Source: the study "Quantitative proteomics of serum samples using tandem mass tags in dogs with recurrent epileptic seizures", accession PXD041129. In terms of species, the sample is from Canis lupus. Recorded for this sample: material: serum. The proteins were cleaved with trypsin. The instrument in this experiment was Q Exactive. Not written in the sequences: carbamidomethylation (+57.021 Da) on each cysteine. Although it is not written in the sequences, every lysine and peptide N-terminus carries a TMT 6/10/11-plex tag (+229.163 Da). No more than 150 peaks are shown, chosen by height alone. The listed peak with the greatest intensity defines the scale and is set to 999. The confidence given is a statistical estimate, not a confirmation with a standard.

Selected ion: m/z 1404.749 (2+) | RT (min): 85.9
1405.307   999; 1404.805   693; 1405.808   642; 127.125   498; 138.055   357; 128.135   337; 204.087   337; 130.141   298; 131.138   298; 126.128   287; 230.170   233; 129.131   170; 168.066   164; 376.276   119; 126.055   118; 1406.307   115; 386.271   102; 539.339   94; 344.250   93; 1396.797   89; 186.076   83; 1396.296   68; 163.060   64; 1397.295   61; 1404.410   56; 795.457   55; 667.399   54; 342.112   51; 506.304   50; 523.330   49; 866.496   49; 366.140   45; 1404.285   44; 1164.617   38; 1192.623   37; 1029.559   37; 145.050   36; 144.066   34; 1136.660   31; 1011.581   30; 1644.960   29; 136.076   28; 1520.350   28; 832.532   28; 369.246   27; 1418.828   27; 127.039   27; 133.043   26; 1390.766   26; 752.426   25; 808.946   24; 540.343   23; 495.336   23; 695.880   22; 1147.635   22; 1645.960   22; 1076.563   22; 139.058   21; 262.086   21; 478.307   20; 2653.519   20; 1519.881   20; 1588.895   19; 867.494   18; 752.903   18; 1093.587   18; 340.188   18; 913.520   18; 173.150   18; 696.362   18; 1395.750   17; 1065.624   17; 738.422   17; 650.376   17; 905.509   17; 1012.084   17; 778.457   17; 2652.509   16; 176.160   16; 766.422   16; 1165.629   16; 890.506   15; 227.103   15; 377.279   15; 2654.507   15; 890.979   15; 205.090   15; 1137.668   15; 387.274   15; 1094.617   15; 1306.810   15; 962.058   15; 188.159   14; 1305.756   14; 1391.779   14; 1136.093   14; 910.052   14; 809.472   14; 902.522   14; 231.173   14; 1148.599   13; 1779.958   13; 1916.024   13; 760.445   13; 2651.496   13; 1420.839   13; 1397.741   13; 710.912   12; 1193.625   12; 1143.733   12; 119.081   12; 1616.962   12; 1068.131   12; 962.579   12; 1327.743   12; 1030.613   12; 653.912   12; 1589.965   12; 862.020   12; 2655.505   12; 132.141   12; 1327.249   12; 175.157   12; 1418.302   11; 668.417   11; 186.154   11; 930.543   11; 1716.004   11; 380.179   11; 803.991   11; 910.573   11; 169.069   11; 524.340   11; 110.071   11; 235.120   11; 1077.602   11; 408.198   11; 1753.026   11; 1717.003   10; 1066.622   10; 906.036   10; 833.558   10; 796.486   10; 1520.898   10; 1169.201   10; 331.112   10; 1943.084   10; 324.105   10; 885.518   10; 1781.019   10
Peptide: RHPYFYAPELLYYAQQYK (confidence 99%)
Molecular formula: C131[13C]8H196N28[15N]2O32 | Bond coverage: 11 of 17 | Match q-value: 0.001 | Protein match: Albumin (ALB, P49822) | Organism: Canis lupus | Precursor neutral mass: 2807.483 Da | Order not shown by the fragments: P3-Y6, P8-L11
Explained peaks:
Imm-H: 110.071
tag reporter: 126.128
tag reporter: 127.125
tag reporter: 128.135
tag reporter: 129.131
tag reporter: 130.141
tag reporter: 131.138
tag reporter iso1: 132.141
Imm-Y: 136.076
intact tag: 230.170
intact tag iso1: 231.173
internal PEL: 340.188
y1+: 376.276
y1+ iso1: 377.279
b1+: 386.271
b1+ iso1: 387.274
a2+: 495.336
b2-NH3+: 506.304
b2+: 523.330
y2+: 539.339
y2+ iso1: 540.343
y3-NH3+: 650.376
y3+: 667.399
b4-NH3+: 766.422
y4+: 795.457
b11++: 808.946
y5+: 866.496
y5+ iso1: 867.494
y6+: 1029.559
b6-NH3+: 1076.563
b6+: 1093.587
b7+: 1164.617
b7+ iso1: 1165.629
y7+: 1192.623
y7+ iso1: 1193.625
p-H2O++: 1395.750
b12+: 1779.958